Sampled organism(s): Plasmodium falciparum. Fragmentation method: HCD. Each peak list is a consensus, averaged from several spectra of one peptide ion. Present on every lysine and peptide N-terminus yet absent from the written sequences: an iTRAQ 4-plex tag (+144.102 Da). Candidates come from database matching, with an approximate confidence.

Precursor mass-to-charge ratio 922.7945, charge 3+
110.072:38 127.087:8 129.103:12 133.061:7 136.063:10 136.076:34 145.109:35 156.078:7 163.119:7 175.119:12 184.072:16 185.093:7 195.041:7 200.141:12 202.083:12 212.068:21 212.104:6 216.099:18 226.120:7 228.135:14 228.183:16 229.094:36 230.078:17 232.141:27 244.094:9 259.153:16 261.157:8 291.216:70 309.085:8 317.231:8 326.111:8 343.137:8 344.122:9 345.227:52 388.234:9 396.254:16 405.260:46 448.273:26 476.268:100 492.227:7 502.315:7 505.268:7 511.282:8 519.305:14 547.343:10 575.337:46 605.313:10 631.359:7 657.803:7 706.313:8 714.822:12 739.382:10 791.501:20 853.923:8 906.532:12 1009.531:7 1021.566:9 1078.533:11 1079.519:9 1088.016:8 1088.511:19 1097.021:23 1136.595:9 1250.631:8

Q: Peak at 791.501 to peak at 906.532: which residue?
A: The difference is 115.031, which corresponds to aspartate (D), residue mass 115.027.

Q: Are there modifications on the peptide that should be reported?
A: Modifications to report: none.

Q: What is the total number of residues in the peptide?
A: Number of residues: 21.

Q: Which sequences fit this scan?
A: SIMVPTSSNNNNLNDDDKNNK (confident, 99%)

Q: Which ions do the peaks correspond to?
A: 145.109 [intact tag] | 184.072 [int SN-H2O] | 200.141 [int NL-CO] | 202.083 [int SN] | 228.135 [int NL] | 229.094 [int NN] | 230.078 [int ND] | 232.141 [b1] | 291.216 [y1] | 317.231 [a2] | 343.137 [int NNN] | 345.227 [b2] | 388.234 [y2-NH3] | 396.254 [y4++] | 405.260 [y2] | 448.273 [a3] | 476.268 [b3] | 511.282 [y6++] | 519.305 [y3] | 547.343 [a4] | 575.337 [b4] | 739.382 [y10++] | 791.501 [y4] | 906.532 [y5] | 1021.566 [y6] | 1088.016 [y17-NH3++] | 1088.511 [y17-NH3++ M+1] | 1136.595 [y7] | 1250.631 [y8]